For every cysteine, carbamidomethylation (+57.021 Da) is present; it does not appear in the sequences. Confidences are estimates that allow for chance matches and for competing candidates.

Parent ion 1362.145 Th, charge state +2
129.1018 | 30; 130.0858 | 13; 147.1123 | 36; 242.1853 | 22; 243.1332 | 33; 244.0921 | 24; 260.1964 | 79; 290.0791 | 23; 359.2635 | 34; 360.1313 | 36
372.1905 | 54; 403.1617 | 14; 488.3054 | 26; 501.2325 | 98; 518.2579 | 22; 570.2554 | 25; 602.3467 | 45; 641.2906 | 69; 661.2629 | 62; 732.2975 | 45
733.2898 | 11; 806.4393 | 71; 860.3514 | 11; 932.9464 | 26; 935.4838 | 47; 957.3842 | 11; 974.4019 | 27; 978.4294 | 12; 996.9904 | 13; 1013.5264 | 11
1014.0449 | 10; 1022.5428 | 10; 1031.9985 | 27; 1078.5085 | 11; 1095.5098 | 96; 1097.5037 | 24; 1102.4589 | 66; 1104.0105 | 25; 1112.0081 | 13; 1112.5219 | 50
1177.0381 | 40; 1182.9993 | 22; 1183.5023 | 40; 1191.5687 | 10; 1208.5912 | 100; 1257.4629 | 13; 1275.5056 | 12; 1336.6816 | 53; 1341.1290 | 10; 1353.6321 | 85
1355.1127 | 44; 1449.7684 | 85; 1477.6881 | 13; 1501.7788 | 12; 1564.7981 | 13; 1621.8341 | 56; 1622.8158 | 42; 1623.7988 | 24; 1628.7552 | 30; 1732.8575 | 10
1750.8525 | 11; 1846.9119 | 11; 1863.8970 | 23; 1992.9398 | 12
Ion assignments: 1208.5912 [y10], 501.2325 [b4], 1095.5098 [y9], 1353.6321 [prec-NH3++], 1449.7684 [y12], 260.1964 [y2], 806.4393 [y7], 1102.4589 [b9], 661.2629 [b5], 1621.8341 [y14], 372.1905 [b3], 1336.6816 [y11], 935.4838 [y8], 732.2975 [b6], 602.3467 [y5], 1183.5023 [b20++ isotope], 360.1313 [internal CAQ], 147.1123 [y1], 359.2635 [y3], 243.1332 [internal LE], 129.1018 [y1-H2O], 1628.7552 [b14], 1031.9985 [y18++], 974.4019 [b8], 488.3054 [y4], 244.0921 [internal NE], 290.0791 [internal EC], 1863.8970 [y16], 1182.9993 [b20++], 242.1853 [y2-H2O], 403.1617 [internal LEC], 1257.4629 [b11-NH3], 130.0858 [y1-NH3], 1564.7981 [y13], 957.3842 [b8-NH3], 860.3514 [b7], 1846.9119 [y16-NH3], 1191.5687 [y10-NH3], 1732.8575 [y15-NH3]
Possible sequences:
1. (pyro)-QFLECAQNQGDIKLCEGFNEVLK - 0.99
Chemical formula: C118H183N31O39S2; Monoisotopic mass: 2722.2731 Da; Bonds covered: 19 of 22; Source protein: Coiled-coil-helix-coiled-coil-helix domain-containing protein 2 (CHCHD2, Q9Y6H1); Position in protein: 120-142; Residues the ladder does not order: Q1-L3, G17-F18

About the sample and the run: The sample originates from Homo sapiens. Conditions of this sample: extract: whole proteome; method: triplex SILAC (light/medium/heavy), basic reversed-phase fractionation, Q Exactive; silac mix: light lenalidomide 1 uM, medium lenalidomide 10 uM, heavy DMSO; fraction: 10. The proteins were cleaved with trypsin. Fragmented using HCD.